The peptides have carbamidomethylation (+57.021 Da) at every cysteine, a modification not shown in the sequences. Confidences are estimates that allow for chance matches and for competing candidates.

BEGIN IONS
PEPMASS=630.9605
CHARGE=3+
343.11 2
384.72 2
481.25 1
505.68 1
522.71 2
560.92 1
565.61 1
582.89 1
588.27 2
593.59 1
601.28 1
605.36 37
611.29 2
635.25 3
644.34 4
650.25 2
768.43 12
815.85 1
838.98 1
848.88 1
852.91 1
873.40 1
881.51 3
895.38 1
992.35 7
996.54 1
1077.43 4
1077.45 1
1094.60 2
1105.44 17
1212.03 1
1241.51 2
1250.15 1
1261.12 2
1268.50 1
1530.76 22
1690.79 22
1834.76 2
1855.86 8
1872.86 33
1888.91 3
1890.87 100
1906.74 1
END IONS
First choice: EACDQHGPDIYPK[hydroxyisobutyryl]FK
Confidence in the match: good, 85%
Monoisotopic mass: 1889.8618 Da; Mass error: -1.1 ppm; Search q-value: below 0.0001; Protein: Oxygen-dependent coproporphyrinogen-III oxidase, mitochondrial (Cpox, P36552); Protein positions: 291-305; Neutral mass: 1889.860 Da; Stretches of unproven order: E1-A2, D4-Q5, H6-P8, P12-K15
Assignments: 343.11 b3-18, 384.72 y5^2, 505.68 b9^2, 605.36 y4, 644.34 y10^2, 768.43 y5, 881.51 y6, 992.35 b9-18, 996.54 y7, 1105.44 b10-18, 1268.50 b11-18, 1530.76 y12, 1690.79 y13, 1890.87 parent

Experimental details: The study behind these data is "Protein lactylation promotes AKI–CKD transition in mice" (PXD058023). This one is from Mus musculus. Experimental condition: material: kidney. Enzyme used for proteolysis: trypsin. Instrument for these spectra: timsTOF Pro. The peak lists were processed by MaxQuant, which moves fragments of known charge to their 1+ m/z.